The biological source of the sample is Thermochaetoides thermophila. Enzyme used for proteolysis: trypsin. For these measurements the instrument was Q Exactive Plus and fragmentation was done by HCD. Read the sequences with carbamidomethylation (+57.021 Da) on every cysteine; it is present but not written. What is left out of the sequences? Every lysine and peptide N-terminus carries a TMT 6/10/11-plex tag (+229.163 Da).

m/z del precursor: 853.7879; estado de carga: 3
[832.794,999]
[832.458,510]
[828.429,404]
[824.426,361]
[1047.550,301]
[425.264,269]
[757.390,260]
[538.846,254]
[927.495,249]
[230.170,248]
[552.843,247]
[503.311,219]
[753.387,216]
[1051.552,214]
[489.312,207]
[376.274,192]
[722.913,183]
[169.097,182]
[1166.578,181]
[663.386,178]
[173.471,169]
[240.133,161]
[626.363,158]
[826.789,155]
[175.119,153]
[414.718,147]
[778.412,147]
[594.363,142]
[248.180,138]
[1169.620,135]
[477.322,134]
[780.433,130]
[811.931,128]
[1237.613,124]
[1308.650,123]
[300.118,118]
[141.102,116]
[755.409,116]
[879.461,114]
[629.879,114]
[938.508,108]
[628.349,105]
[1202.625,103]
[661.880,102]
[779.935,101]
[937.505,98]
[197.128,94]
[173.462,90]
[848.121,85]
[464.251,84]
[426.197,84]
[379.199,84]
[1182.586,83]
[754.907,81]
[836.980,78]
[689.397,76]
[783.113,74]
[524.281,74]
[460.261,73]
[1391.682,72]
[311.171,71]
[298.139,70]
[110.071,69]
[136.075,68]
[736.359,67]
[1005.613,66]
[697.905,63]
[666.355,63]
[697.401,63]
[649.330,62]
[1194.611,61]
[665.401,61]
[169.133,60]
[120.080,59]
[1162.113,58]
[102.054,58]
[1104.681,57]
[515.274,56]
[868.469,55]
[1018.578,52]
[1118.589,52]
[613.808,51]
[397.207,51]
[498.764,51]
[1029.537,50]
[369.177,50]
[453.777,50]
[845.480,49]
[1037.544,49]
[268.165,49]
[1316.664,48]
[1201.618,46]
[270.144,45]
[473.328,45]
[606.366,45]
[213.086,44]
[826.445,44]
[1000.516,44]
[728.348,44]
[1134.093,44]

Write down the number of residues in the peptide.
Its length is 20 residues.

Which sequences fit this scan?
FKDGVVM[+15.9949]AADNLASYGSLAR - confident, 99%

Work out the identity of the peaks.
175.119 (y1); 666.355 (y6); 753.387 (y7); 824.426 (y8); 937.505 (y9); 1051.552 (y10); 1166.578 (y11); 1237.613 (y12); 1308.650 (y13); 728.348 (y14^2); 425.264 (b3^2); 453.777 (b4^2); 1005.613 (b5); 503.311 (b5^2); 1104.681 (b6); 552.843 (b6^2); 626.363 (b7^2); 661.880 (b8^2); 697.401 (b9^2); 754.907 (b10^2); 811.931 (b11^2); 868.469 (b12^2); 649.330 (y6-NH3); 736.359 (y7-NH3); 1391.682 (y14-CH4SO); 938.508 (b14-H2O^2); 832.458 (parent-CH4SO^3); 848.121 (parent-NH3^3); 120.080 (imm(F)); 136.075 (imm(Y)); 230.170 (whole tag); 697.905 (b9^2+i); 755.409 (b10^2+i); 832.794 (parent-CH4SO^3+i)

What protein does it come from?
Proteasome subunit beta (CTHT_0003730, G0RZP8, Chaetomium thermophilum), residues 48 to 67.

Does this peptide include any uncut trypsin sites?
1 (after K2).